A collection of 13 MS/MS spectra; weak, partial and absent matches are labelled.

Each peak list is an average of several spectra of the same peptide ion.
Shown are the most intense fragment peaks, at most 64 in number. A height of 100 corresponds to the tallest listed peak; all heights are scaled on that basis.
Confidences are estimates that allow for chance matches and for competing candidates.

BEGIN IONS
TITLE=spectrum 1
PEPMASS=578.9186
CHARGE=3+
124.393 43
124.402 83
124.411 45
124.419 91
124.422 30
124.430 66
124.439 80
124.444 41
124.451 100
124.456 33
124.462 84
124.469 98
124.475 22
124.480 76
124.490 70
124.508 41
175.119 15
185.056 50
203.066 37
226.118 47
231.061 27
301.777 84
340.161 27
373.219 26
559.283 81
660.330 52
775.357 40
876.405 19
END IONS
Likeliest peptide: DDPQNSTTTDTGETPR
Chance of being right: 0.90
Explained intensity: 20%
Source protein: Colicin I receptor (cirA, P17315)
Protein positions: 213-228
Interpreted peaks:
175.119	y1
203.066	a2
231.061	b2
373.219	y3
559.283	y5
660.330	y6
775.357	y7
876.405	y8

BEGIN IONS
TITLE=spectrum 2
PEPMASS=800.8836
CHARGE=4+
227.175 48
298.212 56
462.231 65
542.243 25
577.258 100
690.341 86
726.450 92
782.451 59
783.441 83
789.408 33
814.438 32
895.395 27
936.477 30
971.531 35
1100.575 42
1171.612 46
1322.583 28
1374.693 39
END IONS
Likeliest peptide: DIKEQEVYMGEIPLMTDNGTFVIN[Deamidated]GTER
Chance of being right: 0.60
Runners-up: another sequence or form 0.40
Interpreted peaks:
462.231	y4
577.258	y5
690.341	y6
789.408	y7
936.477	y8
1322.583	b11

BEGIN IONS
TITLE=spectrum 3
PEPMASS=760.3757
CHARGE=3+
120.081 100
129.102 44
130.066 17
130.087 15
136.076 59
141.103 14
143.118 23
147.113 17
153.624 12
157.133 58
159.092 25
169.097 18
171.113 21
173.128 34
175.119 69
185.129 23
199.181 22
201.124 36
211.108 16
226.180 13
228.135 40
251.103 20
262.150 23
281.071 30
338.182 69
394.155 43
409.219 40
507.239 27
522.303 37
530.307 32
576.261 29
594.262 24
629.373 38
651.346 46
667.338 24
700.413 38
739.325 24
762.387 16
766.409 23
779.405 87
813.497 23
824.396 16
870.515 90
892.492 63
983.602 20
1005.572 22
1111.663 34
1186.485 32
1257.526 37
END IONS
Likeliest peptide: C[Carbamidomethyl]HLISYQEDGALLQELFSR
Chance of being right: 0.90
Explained intensity: 47%
Source protein: Amino-acid acetyltransferase (argA, P0A6C5)
Protein positions: 265-283
Interpreted peaks:
120.081	imm. F
136.076	imm. Y
157.133	AL-CO internal
173.128	IS-CO internal
175.119	y1
185.129	AL internal
201.124	IS internal
251.103	SY internal
262.150	y2
409.219	y3
522.303	y4
651.346	y5
779.405	y6
892.492	y7
1005.572	y8
1186.485	b10-NH3
1257.526	b11-NH3

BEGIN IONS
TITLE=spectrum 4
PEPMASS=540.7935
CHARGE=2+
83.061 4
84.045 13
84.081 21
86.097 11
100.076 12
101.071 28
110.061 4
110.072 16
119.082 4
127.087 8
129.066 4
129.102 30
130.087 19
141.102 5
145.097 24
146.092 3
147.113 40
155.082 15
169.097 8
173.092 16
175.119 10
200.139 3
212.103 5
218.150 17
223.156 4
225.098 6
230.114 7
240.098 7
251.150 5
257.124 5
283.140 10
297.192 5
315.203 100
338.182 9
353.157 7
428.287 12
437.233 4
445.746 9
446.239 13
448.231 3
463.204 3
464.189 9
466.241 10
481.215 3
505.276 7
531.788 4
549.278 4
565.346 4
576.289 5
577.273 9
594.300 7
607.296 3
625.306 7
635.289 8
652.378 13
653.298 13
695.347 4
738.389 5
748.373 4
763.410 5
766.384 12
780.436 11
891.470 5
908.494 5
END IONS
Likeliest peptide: ATQQSHIPAK
Chance of being right: 0.99
Explained intensity: 84%
Source protein: Integration host factor subunit beta (ihfB, P0A6Y1)
Protein positions: 11-20
Interpreted peaks:
84.045	imm. Q-NH3
84.081	imm. K-NH3
86.097	imm. L/I
101.071	imm. Q
110.072	imm. H
129.102	y1-H2O
130.087	y1-NH3
141.102	PA-CO internal
145.097	a2
147.113	y1
155.082	b2-H2O
169.097	PA internal
173.092	b2
200.139	y2-H2O
212.103	TQ-H2O internal
218.150	y2
223.156	HI-CO internal
225.098	SH internal
230.114	TQ internal
251.150	HI internal
257.124	QQ internal
283.140	b3-H2O
297.192	y3-H2O
315.203	y3
338.182	SHI internal
353.157	QSH internal
428.287	y4
445.746	y8-H2O++
446.239	y8-NH3++
466.241	QSHI internal
481.215	QQSH internal
505.276	y9++
531.788	precursor-H2O++
565.346	y5
625.306	a6
635.289	b6-H2O
652.378	y6
653.298	b6
738.389	a7
748.373	b7-H2O
763.410	y7-NH3
766.384	b7
780.436	y7
891.470	y8-NH3
908.494	y8

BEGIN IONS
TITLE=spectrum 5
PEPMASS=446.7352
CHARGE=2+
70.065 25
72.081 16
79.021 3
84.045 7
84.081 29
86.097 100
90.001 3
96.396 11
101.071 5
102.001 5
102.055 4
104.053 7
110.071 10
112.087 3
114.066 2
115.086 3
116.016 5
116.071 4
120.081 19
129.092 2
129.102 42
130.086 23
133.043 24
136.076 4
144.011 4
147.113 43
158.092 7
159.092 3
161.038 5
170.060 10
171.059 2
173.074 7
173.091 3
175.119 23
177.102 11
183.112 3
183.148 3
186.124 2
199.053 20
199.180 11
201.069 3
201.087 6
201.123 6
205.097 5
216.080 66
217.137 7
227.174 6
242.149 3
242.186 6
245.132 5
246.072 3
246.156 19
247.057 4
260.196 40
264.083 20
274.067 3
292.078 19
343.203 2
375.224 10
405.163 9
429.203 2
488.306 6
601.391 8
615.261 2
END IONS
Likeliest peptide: C[Carbamidomethyl]MLIDLK
Chance of being right: 0.99
Explained intensity: 55%
Source protein: Anaerobic ribonucleoside-triphosphate reductase (nrdD, P28903)
Protein positions: 175-181
Interpreted peaks:
84.081	imm. K-NH3
86.097	imm. L/I
104.053	imm. M
129.102	y1-H2O
130.086	y1-NH3
133.043	a1
147.113	y1
199.180	LI-CO internal
217.137	ML-CO internal
227.174	LI internal
242.186	y2-H2O
245.132	ML internal
260.196	y2
264.083	a2
274.067	b2-H2O
292.078	b2
375.224	y3
405.163	b3
488.306	y4
601.391	y5
615.261	b5-H2O

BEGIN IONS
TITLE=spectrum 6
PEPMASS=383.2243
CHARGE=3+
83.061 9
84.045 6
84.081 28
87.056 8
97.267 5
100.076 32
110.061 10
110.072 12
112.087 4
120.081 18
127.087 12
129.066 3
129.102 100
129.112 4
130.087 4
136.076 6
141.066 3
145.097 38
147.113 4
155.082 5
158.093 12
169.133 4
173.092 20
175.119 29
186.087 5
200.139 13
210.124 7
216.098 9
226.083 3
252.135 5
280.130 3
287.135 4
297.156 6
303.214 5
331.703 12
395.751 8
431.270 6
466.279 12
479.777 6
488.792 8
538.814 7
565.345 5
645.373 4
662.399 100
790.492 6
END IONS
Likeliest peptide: ATNAKPVYKR
Chance of being right: 0.99
Explained intensity: 58%
Source protein: Uridylate kinase (pyrH, P0A7E9)
Protein positions: 2-11
Interpreted peaks:
84.081	imm. K-NH3
87.056	imm. N
112.087	imm. R-NH3
129.112	imm. R
136.076	imm. Y
145.097	a2
155.082	b2-H2O
158.093	y1-NH3
173.092	b2
175.119	y1
186.087	NA internal
200.139	AK internal
216.098	TN internal
287.135	b3
303.214	y2
331.703	y5++
395.751	y6++
431.270	y7++
466.279	y3
479.777	y8-NH3++
538.814	y9++
565.345	y4
645.373	y5-NH3
662.399	y5
790.492	y6

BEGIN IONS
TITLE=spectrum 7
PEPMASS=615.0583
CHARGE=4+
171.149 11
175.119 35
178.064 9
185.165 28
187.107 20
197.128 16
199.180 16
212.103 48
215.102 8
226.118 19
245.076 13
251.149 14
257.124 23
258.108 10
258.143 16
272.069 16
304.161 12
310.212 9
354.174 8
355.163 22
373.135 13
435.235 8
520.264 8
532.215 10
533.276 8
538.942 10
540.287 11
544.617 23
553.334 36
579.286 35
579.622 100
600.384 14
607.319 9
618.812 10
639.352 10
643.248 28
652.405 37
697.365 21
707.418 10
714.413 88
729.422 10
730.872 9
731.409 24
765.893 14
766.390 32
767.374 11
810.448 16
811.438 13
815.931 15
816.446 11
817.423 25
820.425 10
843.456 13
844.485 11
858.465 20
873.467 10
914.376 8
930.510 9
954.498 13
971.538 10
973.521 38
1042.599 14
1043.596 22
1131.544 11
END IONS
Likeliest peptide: DKPVIVVDGSGMQC[Carbamidomethyl]QEPANALTK
Chance of being right: 0.90
Explained intensity: 23%
Source protein: Uncharacterized protein YibN (yibN, P0AG27)
Protein positions: 94-116
Interpreted peaks:
226.118	b2-H2O
257.124	ANA internal
310.212	PVI internal
354.174	PANA internal
355.163	QEP internal
553.334	b5
652.405	b6
714.413	y7
843.456	y8
954.498	y9-NH3
1131.544	y10

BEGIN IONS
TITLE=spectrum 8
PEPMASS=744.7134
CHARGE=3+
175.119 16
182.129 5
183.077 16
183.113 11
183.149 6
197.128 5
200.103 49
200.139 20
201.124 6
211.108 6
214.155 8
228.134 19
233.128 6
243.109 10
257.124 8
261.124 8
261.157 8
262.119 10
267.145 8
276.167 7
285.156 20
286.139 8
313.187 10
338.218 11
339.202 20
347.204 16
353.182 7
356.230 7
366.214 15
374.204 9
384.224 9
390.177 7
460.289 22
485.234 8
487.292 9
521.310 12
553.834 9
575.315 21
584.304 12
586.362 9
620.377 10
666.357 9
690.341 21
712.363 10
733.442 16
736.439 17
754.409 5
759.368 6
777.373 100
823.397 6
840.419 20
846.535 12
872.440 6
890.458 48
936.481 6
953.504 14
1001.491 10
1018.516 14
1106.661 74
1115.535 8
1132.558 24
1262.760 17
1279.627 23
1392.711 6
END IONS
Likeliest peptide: AQLGDVQQIFNQLSDDIATR
Chance of being right: 0.99
Explained intensity: 64%
Source protein: Uncharacterized protein YbiU (ybiU, P75791)
Protein positions: 27-46
Interpreted peaks:
175.119	y1
183.077	b2-NH3
183.113	LS-H2O internal
200.103	b2
200.139	VQ-CO internal
201.124	LS internal
228.134	VQ internal
243.109	NQ internal
257.124	QQ internal
261.157	IF internal
262.119	FN internal
276.167	y2
286.139	LGD internal
313.187	b3
347.204	y3
353.182	b4-NH3
390.177	FNQ internal
460.289	y4
485.234	b5
575.315	y5
584.304	b6
690.341	y6
712.363	b7
759.368	y7-H2O
777.373	y7
823.397	b8-NH3
840.419	b8
872.440	y8-H2O
890.458	y8
936.481	b9-NH3
953.504	b9
1001.491	y9-NH3
1018.516	y9
1115.535	y10-NH3
1132.558	y10
1279.627	y11
1392.711	y12

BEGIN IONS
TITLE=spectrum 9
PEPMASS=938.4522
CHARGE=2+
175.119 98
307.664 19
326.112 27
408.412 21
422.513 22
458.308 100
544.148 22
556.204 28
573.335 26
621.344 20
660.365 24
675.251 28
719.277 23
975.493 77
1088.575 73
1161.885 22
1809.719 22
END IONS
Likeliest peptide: DDESDLILWESN[Deamidated]AIVR
Chance of being right: 0.90
Explained intensity: 69%
Source protein: Glutathione S-transferase GstB (gstB, P0ACA7)
Protein positions: 58-73
Interpreted peaks:
175.119	y1
458.308	y4
544.148	b5-H2O
573.335	y5
660.365	y6
675.251	b6
975.493	y8
1088.575	y9

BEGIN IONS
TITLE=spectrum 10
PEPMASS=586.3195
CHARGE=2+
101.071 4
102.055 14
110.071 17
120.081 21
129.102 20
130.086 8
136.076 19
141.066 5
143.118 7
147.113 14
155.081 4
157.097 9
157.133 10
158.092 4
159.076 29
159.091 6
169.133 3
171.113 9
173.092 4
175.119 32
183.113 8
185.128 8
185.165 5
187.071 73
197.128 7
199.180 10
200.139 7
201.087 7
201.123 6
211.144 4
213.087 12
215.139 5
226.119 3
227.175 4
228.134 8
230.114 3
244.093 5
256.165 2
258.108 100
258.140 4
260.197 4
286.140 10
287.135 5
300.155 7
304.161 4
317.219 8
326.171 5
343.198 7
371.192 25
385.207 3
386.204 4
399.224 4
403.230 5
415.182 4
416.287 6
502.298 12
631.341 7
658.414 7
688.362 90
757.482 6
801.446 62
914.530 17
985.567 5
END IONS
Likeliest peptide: DAALIGEVVER
Chance of being right: 0.99
Explained intensity: 70%
Source protein: Carbamoyl dehydratase HypE (hypE, P24193)
Protein positions: 299-309
Interpreted peaks:
102.055	imm. E
143.118	IG-CO internal
157.133	AL-CO internal
158.092	y1-NH3
159.076	a2
171.113	IG internal
175.119	y1
185.128	AL internal
187.071	b2
199.180	LI-CO internal
227.175	LI internal
230.114	a3
256.165	AAL internal
258.108	b3
286.140	GEV internal
287.135	y2-NH3
300.155	IGE internal
304.161	y2
343.198	a4
371.192	b4
385.207	GEVV internal
386.204	y3-NH3
399.224	IGEV internal
403.230	y3
502.298	y4
631.341	y5
688.362	y6
801.446	y7
914.530	y8
985.567	y9

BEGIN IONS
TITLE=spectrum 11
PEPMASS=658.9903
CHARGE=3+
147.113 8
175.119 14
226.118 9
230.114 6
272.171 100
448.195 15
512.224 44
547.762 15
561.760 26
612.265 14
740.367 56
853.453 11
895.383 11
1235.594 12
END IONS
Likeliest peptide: C[Carbamidomethyl]GTRHPADQVIPQQDPR
Chance of being right: 0.90
Explained intensity: 91%
Source protein: 5'/3'-nucleotidase SurE (surE, P0A840)
Protein positions: 176-192
Interpreted peaks:
175.119	y1
226.118	PQ internal
272.171	y2
448.195	b8++
512.224	b9++
561.760	b10++
612.265	b5
740.367	y6
853.453	y7
895.383	b8
1235.594	b11

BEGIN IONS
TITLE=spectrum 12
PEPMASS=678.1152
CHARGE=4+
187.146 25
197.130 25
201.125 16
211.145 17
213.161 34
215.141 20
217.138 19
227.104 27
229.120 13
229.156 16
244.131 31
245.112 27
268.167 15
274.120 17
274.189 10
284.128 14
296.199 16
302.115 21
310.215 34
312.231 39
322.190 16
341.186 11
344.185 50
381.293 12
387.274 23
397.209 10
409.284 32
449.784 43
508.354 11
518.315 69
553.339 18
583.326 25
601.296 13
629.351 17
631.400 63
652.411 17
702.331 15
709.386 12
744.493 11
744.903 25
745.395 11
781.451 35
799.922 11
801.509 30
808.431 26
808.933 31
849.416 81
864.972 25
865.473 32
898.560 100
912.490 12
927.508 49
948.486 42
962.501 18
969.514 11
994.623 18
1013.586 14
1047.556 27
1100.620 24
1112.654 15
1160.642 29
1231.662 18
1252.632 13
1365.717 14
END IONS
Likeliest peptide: DLKPVVEMGPDALIMSDPGLIMLVR
Chance of being right: 0.99
Explained intensity: 39%
Source protein: tRNA hydroxylation protein P (trhP, P76403)
Protein positions: 81-105
Interpreted peaks:
201.125	a2
229.120	b2
268.167	b5-H2O++
274.189	y2
284.128	PDA internal
296.199	PVV internal
387.274	y3
397.209	PDAL internal
449.784	y8++
518.315	y4
553.339	b5
631.400	y5
652.411	b6
781.451	b7
801.509	y7
865.473	y24+++
898.560	y8
912.490	b8
969.514	b9
1013.586	y9
1100.620	y10
1231.662	y11
1252.632	b12
1365.717	b13

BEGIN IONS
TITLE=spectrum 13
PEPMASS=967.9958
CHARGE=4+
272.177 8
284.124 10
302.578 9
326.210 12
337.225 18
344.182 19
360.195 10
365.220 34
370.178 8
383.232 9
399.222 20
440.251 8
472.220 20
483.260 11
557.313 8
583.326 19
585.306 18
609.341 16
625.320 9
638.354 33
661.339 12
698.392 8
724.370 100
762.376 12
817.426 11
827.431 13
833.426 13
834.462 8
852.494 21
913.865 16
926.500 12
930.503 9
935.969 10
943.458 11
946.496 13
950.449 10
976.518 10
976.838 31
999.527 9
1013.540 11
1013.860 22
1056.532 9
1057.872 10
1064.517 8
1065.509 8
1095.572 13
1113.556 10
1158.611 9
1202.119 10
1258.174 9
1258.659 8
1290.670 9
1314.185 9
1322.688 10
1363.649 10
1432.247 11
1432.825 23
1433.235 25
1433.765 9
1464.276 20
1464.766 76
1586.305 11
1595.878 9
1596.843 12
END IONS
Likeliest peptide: DLIGWIDQPSVELSNALMHHPDIN[Deamidated]LILATGGPGM[Oxidation]VK
Chance of being right: 0.55
Runners-up: DLIGWIDQPSVELSN[Deamidated]ALMHHPDINLILATGGPGM[Oxidation]VK 0.30
Source protein: Bifunctional aldehyde-alcohol dehydrogenase AdhE (adhE, P0A9Q7)
Protein positions: 165-200
Interpreted peaks under the best match:
399.222	b4
472.220	GWID internal
557.313	a5
585.306	b5
661.339	y7
698.392	b6
762.376	y8
833.426	y9
946.496	y10
976.838	y28+++
1057.872	y30+++
1095.572	y31+++
1158.611	y22++
1202.119	y23++
1258.659	y24++
1314.185	y25-H2O++
1464.766	y28++
1586.305	y30++

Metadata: The sample was prepared from Escherichia coli. The fragmentation method was HCD.